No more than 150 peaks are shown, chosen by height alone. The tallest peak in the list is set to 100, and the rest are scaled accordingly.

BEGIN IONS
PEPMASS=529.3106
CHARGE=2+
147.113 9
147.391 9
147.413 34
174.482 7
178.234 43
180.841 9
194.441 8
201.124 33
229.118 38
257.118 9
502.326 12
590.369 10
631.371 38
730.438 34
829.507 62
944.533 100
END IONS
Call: IDVVELLEK (99%)
PTMs: none | Molecular formula: C48H84N10O16 | Monoisotopic mass: 1056.6067 Da | Mass error: -0.0 ppm | Share of listed intensity explained: 71% | Bonds covered: 6 of 8 | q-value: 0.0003 | Species: Trichoplusia ni | Measured neutral mass: 1056.607 Da
Annotated peaks: 944.533 -> y8 | 829.507 -> y7 | 631.371 -> y5 | 229.118 -> b2 | 730.438 -> y6 | 201.124 -> a2 | 502.326 -> y4 | 147.113 -> y1

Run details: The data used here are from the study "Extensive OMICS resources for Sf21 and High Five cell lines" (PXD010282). Species listed for the study: Spodoptera frugiperda and Trichoplusia ni. Proteins were subjected to digestion with trypsin. Note that fragments of known charge are reported as if singly charged.